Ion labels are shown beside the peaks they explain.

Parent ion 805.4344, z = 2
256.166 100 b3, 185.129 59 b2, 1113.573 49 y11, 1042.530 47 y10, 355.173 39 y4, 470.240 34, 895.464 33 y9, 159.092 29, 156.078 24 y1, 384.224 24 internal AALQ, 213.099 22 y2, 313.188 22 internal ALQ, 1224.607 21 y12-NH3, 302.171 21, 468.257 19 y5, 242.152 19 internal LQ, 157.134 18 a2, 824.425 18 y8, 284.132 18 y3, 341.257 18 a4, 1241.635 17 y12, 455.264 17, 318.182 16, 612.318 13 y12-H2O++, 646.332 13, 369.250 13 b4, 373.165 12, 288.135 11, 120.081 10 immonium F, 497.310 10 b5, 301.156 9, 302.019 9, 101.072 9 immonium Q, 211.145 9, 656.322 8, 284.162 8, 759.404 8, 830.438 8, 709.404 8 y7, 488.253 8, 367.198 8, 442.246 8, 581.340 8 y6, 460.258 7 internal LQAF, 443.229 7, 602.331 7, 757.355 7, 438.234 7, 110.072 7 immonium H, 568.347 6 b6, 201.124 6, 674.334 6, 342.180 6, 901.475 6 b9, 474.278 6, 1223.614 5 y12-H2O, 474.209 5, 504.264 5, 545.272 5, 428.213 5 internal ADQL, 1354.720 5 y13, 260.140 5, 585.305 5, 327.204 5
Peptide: IAALQAFADQLIAAGH
P(correct): 90%
Modifications: none
Chemical formula: C73H116N20O21
Mass error: -5.1 ppm
Cleavages seen: 14 of 15
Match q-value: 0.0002
Taxon: Homo sapiens
Measured neutral mass: 1608.854 Da
Specificity: one end was not made by the enzyme

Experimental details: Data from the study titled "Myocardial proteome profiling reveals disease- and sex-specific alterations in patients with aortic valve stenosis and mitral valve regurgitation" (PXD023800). Sampled organism(s): Homo sapiens. Recorded for this sample: run type: pooled QC; method: Q Exactive HF-X, label-free data-dependent acquisition, unfractionated. Enzyme: trypsin. The spectra were recorded with HCD fragmentation.